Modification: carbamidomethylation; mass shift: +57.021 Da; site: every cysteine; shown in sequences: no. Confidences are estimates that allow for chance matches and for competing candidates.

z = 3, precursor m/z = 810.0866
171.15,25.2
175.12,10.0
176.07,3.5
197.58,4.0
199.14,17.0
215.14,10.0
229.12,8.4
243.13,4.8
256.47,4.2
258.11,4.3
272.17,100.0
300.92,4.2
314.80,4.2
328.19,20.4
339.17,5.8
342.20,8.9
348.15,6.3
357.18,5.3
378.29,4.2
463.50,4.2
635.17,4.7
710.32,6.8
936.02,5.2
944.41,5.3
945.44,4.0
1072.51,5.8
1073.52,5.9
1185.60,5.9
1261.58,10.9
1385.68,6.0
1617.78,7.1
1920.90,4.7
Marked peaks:
175.12: y1
272.17: y2
710.32: y6
944.41: y8
1072.51: y9
1185.60: y10
1385.68: y12
199.14: b2
328.19: b3
171.15: a2
215.14: int EI-28
229.12: int VE
243.13: int EI
258.11: int EQ
339.17: int VEQ-18
342.20: int VEI
348.15: int FAE
357.18: int VEQ
1073.52: y9 isotope
Suggested sequence: VVEIVEQVFAEIKAYGHEDPR
Conf.: fairly confident
Intensity explained: 80%; Bond coverage: 9 of 20; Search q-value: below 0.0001; Protein match: Cell division protein FtsA (ftsA, A5FIX0); Protein's organism: Flavobacterium johnsoniae; Precursor neutral mass: 2427.238 Da; Residues the ladder does not order: I4-F9, A10-E11, A14-Y15, G16-D19

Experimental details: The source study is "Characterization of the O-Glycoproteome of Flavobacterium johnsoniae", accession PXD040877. This sample is of Flavobacterium johnsoniae UW101 origin. Experimental condition: strain: UW101; extract: SDS-PAGE gel bands, trypsin digest. The protease used was trypsin. For these measurements the instrument was Orbitrap Fusion Lumos.